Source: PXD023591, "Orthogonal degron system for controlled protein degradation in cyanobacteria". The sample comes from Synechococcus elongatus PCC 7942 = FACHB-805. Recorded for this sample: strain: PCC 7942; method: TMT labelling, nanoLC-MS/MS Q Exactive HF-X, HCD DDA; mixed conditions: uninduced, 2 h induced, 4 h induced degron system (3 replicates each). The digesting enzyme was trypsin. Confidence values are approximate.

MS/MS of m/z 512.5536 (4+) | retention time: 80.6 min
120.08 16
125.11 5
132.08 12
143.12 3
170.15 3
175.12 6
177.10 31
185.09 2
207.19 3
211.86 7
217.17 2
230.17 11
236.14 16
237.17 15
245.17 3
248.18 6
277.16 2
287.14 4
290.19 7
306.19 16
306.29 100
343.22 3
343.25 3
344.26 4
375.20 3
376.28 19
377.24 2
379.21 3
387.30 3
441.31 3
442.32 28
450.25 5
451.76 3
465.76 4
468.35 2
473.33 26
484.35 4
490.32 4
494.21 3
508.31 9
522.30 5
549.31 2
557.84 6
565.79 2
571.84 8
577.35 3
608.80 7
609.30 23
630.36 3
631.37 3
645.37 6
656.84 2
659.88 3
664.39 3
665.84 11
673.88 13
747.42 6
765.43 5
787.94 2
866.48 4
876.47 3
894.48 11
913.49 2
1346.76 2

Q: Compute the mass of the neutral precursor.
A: Result 2046.185 Da; calc: (m/z − 1.00728) × 4.

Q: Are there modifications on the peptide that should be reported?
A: Yes. To report: a TMT 6/10/11-plex tag on the N-terminus and a TMT 6/10/11-plex tag on K13.

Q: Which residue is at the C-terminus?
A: Lysine [K].

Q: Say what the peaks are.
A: 376.28 = y1, 473.33 = y2, 237.17 = y2 2+, 465.76 = b5 2+, 522.30 = b6 2+, 571.84 = b7 2+, 645.37 = b8 2+, 1346.76 = b9, 673.88 = b9 2+, 787.94 = b11 2+, 630.36 = b3-NH3, 913.49 = b5-NH3, 120.08 = imm F, 230.17 = cleaved tag

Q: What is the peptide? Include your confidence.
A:
1) (+229.16)-NFRPWIVFGLDPK(+229.16) [0.99]

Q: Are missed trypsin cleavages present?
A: No missed cleavages.

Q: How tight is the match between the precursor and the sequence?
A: m/z calculated: 512.5528. Resulting error: +1.6 ppm.